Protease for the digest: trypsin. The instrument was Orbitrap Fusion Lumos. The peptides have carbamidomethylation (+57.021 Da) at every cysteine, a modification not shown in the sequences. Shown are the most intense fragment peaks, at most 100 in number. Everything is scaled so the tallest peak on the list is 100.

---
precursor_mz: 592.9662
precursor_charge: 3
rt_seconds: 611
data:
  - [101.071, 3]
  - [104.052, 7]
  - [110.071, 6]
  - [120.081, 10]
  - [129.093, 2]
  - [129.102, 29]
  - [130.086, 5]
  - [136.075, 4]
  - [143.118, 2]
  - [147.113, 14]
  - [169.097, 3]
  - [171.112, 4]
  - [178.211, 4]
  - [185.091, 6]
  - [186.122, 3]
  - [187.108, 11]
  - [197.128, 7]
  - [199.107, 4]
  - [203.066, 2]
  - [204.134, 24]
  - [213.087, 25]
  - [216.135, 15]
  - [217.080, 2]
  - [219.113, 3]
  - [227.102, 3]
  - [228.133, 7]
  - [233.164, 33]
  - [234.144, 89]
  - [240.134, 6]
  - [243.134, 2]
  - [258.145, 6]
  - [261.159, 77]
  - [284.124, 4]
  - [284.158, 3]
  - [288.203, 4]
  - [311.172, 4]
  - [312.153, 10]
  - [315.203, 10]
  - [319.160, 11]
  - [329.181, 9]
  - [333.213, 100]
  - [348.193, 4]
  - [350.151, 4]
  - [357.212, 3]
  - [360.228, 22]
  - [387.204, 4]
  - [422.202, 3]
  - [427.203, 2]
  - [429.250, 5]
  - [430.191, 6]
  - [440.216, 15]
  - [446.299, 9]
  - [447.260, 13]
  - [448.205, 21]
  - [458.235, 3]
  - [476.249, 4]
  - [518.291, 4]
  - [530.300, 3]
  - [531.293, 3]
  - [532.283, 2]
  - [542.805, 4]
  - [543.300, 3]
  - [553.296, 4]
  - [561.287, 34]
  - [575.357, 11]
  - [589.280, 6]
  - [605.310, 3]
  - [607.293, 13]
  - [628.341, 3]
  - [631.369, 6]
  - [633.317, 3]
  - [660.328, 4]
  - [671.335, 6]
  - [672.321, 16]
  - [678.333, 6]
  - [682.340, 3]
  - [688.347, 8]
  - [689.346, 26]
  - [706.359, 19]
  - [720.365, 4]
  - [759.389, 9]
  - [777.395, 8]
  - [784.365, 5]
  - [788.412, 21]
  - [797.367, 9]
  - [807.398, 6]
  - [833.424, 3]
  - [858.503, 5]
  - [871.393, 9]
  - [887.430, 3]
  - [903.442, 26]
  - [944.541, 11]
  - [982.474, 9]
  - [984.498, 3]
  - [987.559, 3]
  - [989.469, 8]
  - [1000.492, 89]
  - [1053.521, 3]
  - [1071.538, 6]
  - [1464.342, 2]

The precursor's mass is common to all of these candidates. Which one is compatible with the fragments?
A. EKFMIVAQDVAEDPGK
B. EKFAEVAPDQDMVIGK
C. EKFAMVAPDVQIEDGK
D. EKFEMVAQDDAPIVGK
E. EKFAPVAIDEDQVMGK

EKFAMVAPDVQIEDGK, labeled C.

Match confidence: 98%
Explained peaks: Imm-Q at 101.07 | Imm-M at 104.05 | Imm-F at 120.08 | y1-H2O at 129.10 | y1-NH3 at 130.09 | y1 at 147.11 | y2-H2O at 186.12 | y2-NH3 at 187.11 | y2 at 204.13 | b2-H2O at 240.13 | b2 at 258.15 | int(APD) at 284.12 | int(PDV) at 312.15 | y3 at 319.16 | int(FAM) at 350.15 | b3-H2O at 387.20 | y4-H2O at 430.19 | int(PDVQ) at 440.22 | y4 at 448.21 | b4-H2O at 458.24 | b4 at 476.25 | int(PDVQI) at 553.30 | y5 at 561.29 | b5-H2O at 589.28 | b5 at 607.29 | y6-H2O at 671.34 | y6-NH3 at 672.32 | y13-NH3++ at 678.33 | int(PDVQIE) at 682.34 | b6-H2O at 688.35 | y6 at 689.35 | b6 at 706.36 | b7-H2O at 759.39 | b7 at 777.40 | y7 at 788.41 | y8 at 903.44 | y9-H2O at 982.47 | b9 at 989.47 | y9 at 1000.49 | y10-H2O at 1053.52 | y10 at 1071.54